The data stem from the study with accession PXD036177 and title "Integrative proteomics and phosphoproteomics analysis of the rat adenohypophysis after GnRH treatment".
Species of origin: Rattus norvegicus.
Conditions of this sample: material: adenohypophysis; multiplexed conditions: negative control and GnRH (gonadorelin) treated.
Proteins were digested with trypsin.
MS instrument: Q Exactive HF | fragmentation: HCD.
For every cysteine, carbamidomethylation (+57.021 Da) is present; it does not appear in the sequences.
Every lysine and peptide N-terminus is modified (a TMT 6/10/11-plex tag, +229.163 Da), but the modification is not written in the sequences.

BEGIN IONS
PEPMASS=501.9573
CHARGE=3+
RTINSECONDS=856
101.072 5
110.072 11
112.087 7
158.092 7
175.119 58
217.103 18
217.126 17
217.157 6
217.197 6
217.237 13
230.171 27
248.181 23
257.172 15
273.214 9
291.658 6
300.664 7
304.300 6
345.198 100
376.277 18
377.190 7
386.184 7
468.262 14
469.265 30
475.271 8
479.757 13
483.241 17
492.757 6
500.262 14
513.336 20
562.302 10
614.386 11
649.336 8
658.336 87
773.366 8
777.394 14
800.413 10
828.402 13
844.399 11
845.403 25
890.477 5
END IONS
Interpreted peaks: y1 376.277, y2 513.336, y2^2 257.172, y3 614.386, b3 475.271, b4 562.302, b5 649.336, b6 777.394, b7 890.477, immonium Q 101.072, immonium H 110.072, intact tag 230.171
Potential peptides: {"STGSSQLTHK": "99%"}
Mods: only the fixed ones; Molecular formula: C58[13C]8H112N16[15N]2O21; Share of listed intensity explained: 22%; From protein: Tyrosine-protein kinase BAZ1B (Baz1b, A6J0E2); Species: Rattus norvegicus; Measured neutral mass: 1502.850 Da